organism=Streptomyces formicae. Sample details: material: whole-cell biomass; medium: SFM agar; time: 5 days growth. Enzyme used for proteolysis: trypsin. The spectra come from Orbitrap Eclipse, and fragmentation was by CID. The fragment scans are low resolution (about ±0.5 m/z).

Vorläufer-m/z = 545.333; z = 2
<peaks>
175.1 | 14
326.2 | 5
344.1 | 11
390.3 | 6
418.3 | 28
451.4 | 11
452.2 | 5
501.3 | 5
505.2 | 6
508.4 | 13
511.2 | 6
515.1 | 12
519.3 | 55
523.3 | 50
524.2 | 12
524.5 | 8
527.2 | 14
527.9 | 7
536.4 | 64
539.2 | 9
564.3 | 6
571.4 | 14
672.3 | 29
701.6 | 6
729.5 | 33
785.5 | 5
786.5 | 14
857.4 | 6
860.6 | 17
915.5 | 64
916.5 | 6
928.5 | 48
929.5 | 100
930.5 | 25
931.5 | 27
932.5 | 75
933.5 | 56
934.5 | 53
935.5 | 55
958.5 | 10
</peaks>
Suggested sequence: (tmtpro)-LTPLGER
Estimated confidence: uncertain, 50%
Runners-up: (tmtpro)-ITPLGER - uncertain, 50%
Observed mass: 1088.651 Da
Marked peaks, taking the likeliest candidate:
175.1,y(1) +R
571.4,y(5)
672.3,y(6) +T
418.3,b(1) +(tmtpro)-L
519.3,b(2) +T
729.5,b(4) +PL
786.5,b(5) +G
915.5,b(6) +E
344.1,y(3)-NH3
501.3,b(2)-H2O
390.3,a(1)
701.6,a(4)
536.4,precursor-H2O++
916.5,b(6) M+1